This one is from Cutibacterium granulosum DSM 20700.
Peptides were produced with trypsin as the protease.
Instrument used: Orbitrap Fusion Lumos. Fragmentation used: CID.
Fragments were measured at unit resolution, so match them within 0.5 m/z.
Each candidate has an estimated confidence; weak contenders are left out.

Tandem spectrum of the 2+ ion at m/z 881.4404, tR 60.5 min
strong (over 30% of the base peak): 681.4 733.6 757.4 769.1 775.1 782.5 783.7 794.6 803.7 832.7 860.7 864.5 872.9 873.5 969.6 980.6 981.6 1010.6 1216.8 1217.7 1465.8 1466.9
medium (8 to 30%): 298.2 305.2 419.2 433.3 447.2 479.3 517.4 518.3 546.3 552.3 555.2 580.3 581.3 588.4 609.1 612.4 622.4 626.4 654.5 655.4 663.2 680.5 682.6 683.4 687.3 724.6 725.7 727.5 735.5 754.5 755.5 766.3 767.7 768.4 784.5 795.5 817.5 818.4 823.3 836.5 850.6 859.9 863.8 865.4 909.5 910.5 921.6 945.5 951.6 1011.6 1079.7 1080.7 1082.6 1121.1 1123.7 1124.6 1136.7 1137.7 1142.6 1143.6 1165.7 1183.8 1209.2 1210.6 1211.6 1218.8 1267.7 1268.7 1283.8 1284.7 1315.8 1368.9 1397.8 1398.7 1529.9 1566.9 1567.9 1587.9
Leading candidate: PEGYVHVYHQYTIR
Match probability: 0.99
Close rivals: none
Mods: none; Elemental formula: C82H116N22O22; Monoisotopic mass: 1760.8635 Da; Precursor error: +1.6 ppm; Intensity explained: 27%; Cleavages seen: 8 of 13; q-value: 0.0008; Neutral mass: 1760.866 Da; Peptide ends: one end was not made by the enzyme; Order taken from the database: P1-Y4, Y11-I13
Peak annotations:
| m/z | ion |
|---|---|
| 419.2 | a4 |
| 447.2 | b4 |
| 546.3 | b5 |
| 552.3 | y4 |
| 609.1 | y9(2+) |
| 655.4 | a6 |
| 680.5 | y5 |
| 683.4 | b6 |
| 754.5 | a7 |
| 782.5 | b7 |
| 794.6 | b13(2+) |
| 817.5 | y6 |
| 818.4 | y6 isotope |
| 872.9 | p-H2O(2+) |
| 945.5 | b8 |
| 980.6 | y7 |
| 981.6 | y7 isotope |
| 1079.7 | y8 |
| 1080.7 | y8 isotope |
| 1082.6 | b9 |
| 1210.6 | b10 |
| 1216.8 | y9 |
| 1315.8 | y10 |
| 1587.9 | b13 |